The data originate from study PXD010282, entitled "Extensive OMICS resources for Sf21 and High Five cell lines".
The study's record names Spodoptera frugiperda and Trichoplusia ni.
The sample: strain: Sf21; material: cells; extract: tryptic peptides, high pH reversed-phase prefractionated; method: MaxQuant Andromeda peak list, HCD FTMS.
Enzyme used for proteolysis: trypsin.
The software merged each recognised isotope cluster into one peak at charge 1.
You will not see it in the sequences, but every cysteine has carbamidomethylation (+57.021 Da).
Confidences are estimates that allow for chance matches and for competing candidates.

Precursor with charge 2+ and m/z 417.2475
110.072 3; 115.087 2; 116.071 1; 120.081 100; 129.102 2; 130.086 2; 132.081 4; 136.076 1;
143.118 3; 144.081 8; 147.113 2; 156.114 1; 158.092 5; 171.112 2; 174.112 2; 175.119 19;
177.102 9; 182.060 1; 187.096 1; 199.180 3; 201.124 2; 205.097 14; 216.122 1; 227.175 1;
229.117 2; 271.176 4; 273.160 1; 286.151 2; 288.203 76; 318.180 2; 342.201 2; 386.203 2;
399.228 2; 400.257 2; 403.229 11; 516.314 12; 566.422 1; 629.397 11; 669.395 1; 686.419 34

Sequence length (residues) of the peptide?
A total of 7 residues.

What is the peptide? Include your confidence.
FGLLDLR - firm, 99%

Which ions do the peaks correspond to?
mz,ion
120.081,imm F
143.118,int. GL-CO
158.092,y1-NH3
171.112,int. GL
175.119,y1
177.102,a2
199.180,int. LL-CO
201.124,int. LD-CO
205.097,b2
227.175,int. LL
229.117,int. LD
271.176,y2-NH3
288.203,y2
318.180,b3
342.201,int. LLD
386.203,y3-NH3
403.229,y3
516.314,y4
629.397,y5
669.395,y6-NH3
686.419,y6

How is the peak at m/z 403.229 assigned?
At m/z 403.229 the ion is y3, which denotes the last 3 residues (DLR), charge 1+.